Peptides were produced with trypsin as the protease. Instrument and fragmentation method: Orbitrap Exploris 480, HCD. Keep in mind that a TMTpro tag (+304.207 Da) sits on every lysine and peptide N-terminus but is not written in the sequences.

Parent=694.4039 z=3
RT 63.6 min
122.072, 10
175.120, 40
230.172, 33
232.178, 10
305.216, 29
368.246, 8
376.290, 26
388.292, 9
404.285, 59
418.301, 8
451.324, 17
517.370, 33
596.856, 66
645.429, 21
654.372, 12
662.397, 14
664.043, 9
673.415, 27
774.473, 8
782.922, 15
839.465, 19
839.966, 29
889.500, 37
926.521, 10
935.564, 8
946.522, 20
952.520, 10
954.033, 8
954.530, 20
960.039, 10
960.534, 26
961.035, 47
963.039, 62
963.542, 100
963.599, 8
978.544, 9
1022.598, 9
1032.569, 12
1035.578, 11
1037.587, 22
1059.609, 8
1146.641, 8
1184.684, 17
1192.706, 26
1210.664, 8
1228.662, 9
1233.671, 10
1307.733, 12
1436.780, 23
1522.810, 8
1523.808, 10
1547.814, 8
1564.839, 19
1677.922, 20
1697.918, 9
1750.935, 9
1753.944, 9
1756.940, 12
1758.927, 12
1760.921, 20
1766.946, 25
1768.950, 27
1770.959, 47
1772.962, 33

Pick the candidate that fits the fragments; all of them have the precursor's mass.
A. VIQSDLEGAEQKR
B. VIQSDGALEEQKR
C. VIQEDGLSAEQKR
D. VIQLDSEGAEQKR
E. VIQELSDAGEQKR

It is C, VIQEDGLSAEQKR.

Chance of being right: 99%
Annotated peaks: 175.120 y1 | 368.246 y3++ | 935.564 y5 | 1022.598 y6 | 1192.706 y8 | 596.856 y8++ | 1307.733 y9 | 654.372 y9++ | 1436.780 y10 | 1564.839 y11 | 782.922 y11++ | 1677.922 y12 | 839.465 y12++ | 404.285 b1 | 517.370 b2 | 645.429 b3 | 774.473 b4 | 889.500 b5 | 946.522 b6 | 1059.609 b7 | 1146.641 b8 | 1547.814 y11-NH3 | 376.290 a1 | 305.216 cleaved tag | 839.966 y12++ iso1